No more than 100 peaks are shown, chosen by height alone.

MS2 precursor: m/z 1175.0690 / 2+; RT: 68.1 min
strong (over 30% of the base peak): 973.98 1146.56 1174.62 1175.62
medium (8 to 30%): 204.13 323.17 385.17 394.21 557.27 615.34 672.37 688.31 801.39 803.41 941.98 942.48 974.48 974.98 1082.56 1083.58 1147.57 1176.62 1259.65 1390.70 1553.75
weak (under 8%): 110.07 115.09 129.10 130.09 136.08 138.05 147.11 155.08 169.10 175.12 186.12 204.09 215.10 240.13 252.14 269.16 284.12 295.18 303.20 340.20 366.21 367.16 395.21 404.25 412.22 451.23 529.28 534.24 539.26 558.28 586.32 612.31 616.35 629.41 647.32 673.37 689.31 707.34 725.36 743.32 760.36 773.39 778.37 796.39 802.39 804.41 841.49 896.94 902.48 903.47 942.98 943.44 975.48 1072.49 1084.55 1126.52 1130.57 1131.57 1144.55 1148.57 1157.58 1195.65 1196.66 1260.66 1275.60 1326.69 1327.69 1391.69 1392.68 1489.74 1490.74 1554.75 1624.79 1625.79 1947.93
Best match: VDSTPGPAAYMLPM[Oxidation]VMGPNTVGK, confident, 99%
Modifications: oxidation on M14
Formula: C102H165N25O32S3
Share of listed intensity explained: 59%
Protein: Ciliary microtubule associated protein 1A (CIMAP1A, Q96PU9)
Location: 133-155
Precursor neutral mass: 2348.123 Da
Residues whose order the peaks leave open: V1-D2, S3-T4, P5-G6, P7-A8, P13-M14, P18-N19
Identified fragments:
ion	m/z
y(1)	147.11
y(2)	204.13
y(3)	303.20
y(4)	404.25
y(6)	615.34
y(7)	672.37
y(8)	803.41
y(9)	902.48
y(11)	1146.56
y(12)	1259.65
y(13)	1390.70
y(14)	1553.75
y(15)	1624.79
y(17)++	896.94
y(19)++	973.98
b(2)	215.10
b(9)	796.39
y(1)-H2O	129.10
y(1)-NH3	130.09
y(2)-H2O	186.12
y(11)-CH4SO	1082.56
y(12)-CH4SO	1195.65
y(13)-CH4SO	1326.69
y(19)-CH4SO++	941.98
b(3)-H2O	284.12
b(4)-H2O	385.17
b(8)-H2O	707.34
b(9)-H2O	778.37
b(11)-H2O	1072.49
int. PG	155.08
int. PA	169.10
int. PAA	240.13
int. PGP	252.14
int. PGPA	323.17
int. PGPAA	394.21
int. PNTV	412.22
int. PAAYM	534.24
int. PGPAAY	557.27
int. PAAYML	647.32
immonium Y	136.08
int. PGPAA isotope	395.21
int. PGPAAY isotope	558.28
y(6) isotope	616.35
y(7) isotope	673.37
y(8) isotope	804.41
y(9) isotope	903.47
y(19)-CH4SO++ isotope	942.48
y(19)-CH4SO++ 2nd isotope	942.98
y(19)++ isotope	974.48
y(19)++ 2nd isotope	974.98
y(19)++ 3rd isotope	975.48
y(11) isotope	1147.57
y(11) 2nd isotope	1148.57
y(12)-CH4SO isotope	1196.66
y(12) isotope	1260.66
y(13)-CH4SO isotope	1327.69
y(13) isotope	1391.69
y(14) isotope	1554.75
y(15) isotope	1625.79

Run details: Taxon: Homo sapiens. Proteolytic enzyme: trypsin. Fragmentation | HCD.